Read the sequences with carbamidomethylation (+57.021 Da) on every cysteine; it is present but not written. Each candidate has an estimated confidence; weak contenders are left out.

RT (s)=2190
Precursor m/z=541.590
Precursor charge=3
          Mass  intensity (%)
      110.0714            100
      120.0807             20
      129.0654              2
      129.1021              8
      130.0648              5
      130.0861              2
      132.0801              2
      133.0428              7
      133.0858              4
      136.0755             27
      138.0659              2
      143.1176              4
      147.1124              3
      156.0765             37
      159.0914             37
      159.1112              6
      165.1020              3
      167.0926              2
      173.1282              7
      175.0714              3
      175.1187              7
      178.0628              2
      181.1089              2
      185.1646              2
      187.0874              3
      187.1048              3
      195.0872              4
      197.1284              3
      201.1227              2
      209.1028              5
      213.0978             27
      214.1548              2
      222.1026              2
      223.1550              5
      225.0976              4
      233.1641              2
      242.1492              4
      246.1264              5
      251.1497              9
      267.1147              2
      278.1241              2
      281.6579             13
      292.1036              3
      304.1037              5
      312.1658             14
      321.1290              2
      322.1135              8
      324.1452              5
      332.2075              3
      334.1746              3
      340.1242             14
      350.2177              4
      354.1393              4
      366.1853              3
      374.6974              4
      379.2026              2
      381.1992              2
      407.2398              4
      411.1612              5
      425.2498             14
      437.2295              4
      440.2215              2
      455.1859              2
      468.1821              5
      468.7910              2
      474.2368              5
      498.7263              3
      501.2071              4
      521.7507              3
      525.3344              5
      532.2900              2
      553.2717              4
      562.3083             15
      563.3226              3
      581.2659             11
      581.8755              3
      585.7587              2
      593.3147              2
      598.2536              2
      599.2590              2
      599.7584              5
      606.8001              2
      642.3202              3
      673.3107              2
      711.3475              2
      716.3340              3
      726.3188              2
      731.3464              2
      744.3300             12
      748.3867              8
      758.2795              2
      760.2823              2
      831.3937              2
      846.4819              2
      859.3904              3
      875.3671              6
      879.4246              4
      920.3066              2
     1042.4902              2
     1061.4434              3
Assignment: DSHAGLYMWHLVGH
Confidence: firm, 99%
Modified residues: none
Explained intensity: 72%
Cleavages seen: 12 of 13
Organism: Homo sapiens
Precursor neutral mass: 1621.748 Da
Interpreted peaks: 110.0714 = imm(H), 129.0654 = int AG, 136.0755 = imm(Y), 138.0659 = y1-18, 156.0765 = y1, 159.0914 = imm(W), 175.0714 = a2, 181.1089 = int HA-28, 195.0872 = y2-18, 209.1028 = int HA, 213.0978 = y2, 223.1550 = int HL-28, 225.0976 = int SH, 242.1492 = int AGL, 251.1497 = int HL, 281.6579 = y5^2+, 312.1658 = y3, 322.1135 = b3-18, 324.1452 = int WH, 334.1746 = int GLY, 340.1242 = b3, 350.2177 = int HLV, 374.6974 = y6^2+, 407.2398 = y4-18, 411.1612 = b4, 425.2498 = y4, 437.2295 = int WHL, 440.2215 = y7^2+, 455.1859 = int MWH, 468.1821 = b5, 474.2368 = y12^3+, 521.7507 = y8^2+, 553.2717 = a6, 562.3083 = y5, 581.2659 = b6, 599.7584 = b10^2+, 606.8001 = y10^2+, 642.3202 = y11^2+, 716.3340 = a7, 726.3188 = b7-18, 744.3300 = b7, 748.3867 = y6, 875.3671 = b8, 879.4246 = y7, 1042.4902 = y8, 1061.4434 = b9

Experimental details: Organism of origin: Homo sapiens. The study characterises the normal human urinary proteome and endogenous peptidome as a reference for biomarker discovery. Urine from six healthy individuals was separated by ultrafiltration into a protein fraction and an endogenous peptide fraction, which were each fractionated and analysed by LC-MS/MS in duplicate injections. The sample: material: urine; clinical group: healthy; extract: protein fraction (ultrafiltration retentate, digested); fraction: fraction 7-9; method: LC-MS/MS, Q Exactive. MS2 fragmentation method: HCD.